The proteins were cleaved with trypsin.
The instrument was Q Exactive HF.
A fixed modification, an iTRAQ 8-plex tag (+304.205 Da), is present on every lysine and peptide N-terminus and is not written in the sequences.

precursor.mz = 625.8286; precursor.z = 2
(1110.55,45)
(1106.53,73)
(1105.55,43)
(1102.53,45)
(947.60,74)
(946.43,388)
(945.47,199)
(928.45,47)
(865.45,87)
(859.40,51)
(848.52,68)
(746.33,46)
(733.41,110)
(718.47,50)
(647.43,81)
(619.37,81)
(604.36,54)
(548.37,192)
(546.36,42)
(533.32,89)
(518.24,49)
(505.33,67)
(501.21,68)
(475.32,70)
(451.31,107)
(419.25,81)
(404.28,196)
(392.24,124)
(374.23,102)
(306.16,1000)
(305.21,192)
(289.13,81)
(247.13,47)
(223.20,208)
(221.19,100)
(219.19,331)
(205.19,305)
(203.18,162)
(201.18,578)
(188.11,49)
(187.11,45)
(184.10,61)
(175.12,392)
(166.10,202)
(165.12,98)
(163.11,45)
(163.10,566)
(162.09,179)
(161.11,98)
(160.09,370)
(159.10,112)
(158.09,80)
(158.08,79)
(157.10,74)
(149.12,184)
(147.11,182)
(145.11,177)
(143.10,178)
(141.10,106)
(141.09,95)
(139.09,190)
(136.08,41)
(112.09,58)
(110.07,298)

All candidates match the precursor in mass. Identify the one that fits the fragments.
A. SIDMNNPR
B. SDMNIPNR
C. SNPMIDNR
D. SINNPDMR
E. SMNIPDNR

Option: D; peptide: SINNPDMR. Matched fragment ions of the b and y series: 6 for A, 4 for B, 3 for C, 9 for D and 3 for E.

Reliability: 0.99
Peaks accounted for: 175.12 y1, 306.16 y2, 518.24 y4, 746.33 y6, 859.40 y7, 392.24 b1, 505.33 b2, 619.37 b3, 733.41 b4, 158.09 y1-NH3, 289.13 y2-NH3, 501.21 y4-NH3, 112.09 immonium R-NH3, 305.21 intact tag